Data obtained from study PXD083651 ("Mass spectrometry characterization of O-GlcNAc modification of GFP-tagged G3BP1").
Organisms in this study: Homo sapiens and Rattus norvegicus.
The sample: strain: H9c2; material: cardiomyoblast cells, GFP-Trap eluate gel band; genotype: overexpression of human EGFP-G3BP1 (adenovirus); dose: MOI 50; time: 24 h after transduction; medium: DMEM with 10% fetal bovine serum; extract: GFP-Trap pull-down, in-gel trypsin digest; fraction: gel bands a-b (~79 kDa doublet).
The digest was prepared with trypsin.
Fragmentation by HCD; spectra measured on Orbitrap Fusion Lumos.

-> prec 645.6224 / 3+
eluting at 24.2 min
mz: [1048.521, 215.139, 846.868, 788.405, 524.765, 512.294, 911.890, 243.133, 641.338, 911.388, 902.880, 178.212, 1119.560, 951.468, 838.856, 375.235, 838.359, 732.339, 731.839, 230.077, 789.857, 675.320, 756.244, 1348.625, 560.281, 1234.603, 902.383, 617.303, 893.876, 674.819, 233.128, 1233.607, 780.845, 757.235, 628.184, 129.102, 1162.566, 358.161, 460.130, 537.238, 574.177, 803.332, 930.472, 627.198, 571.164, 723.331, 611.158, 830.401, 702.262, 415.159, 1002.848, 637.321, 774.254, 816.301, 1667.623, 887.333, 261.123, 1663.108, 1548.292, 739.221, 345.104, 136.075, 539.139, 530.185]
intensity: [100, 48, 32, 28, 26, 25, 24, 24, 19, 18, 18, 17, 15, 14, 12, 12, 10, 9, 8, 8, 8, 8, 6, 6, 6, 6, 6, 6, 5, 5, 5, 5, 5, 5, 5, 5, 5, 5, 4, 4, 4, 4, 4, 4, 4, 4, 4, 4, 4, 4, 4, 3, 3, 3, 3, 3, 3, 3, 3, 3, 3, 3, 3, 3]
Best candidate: IEDDNDNAPYFEHRVT
Posterior probability: 99%
PTMs: none; Molecular formula: C83H119N23O31; Monoisotopic mass: 1933.8442 Da; Share of listed intensity explained: 83%; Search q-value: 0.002; Source protein: Desmocollin-1 (DSC1, Q08554); Protein positions: 232-247; Species: Homo sapiens; Precursor neutral mass: 1933.845 Da; Order not shown by the fragments: R14-T16
Peaks accounted for: 375.235 (y3); 512.294 (y4); 641.338 (y5); 788.405 (y6); 951.468 (y7); 1048.521 (y8); 524.765 (y8 2+); 1119.560 (y9); 560.281 (y9 2+); 1233.607 (y10); 617.303 (y10 2+); 1348.625 (y11); 674.819 (y11 2+); 731.839 (y12 2+); 846.868 (y14 2+); 911.388 (y15 2+); 243.133 (b2); 358.161 (b3); 702.262 (b6); 816.301 (b7); 887.333 (b8); 723.331 (y12-NH3 2+); 780.845 (y13-NH3 2+); 838.359 (y14-NH3 2+); 902.383 (y15-H2O 2+); 902.880 (y15-NH3 2+); 215.139 (a2); 230.077 (internal-DN); 233.128 (internal-PY-CO); 261.123 (internal-PY); 345.104 (internal-DDN); 415.159 (internal-NDNA); 460.130 (internal-DDND); 537.238 (internal-PYFE); 136.075 (immonium Y); 675.320 (y11 2+ 13C); 732.339 (y12 2+ 13C); 838.856 (y14-NH3 2+ 13C); 911.890 (y15 2+ 13C); 1234.603 (y10 13C)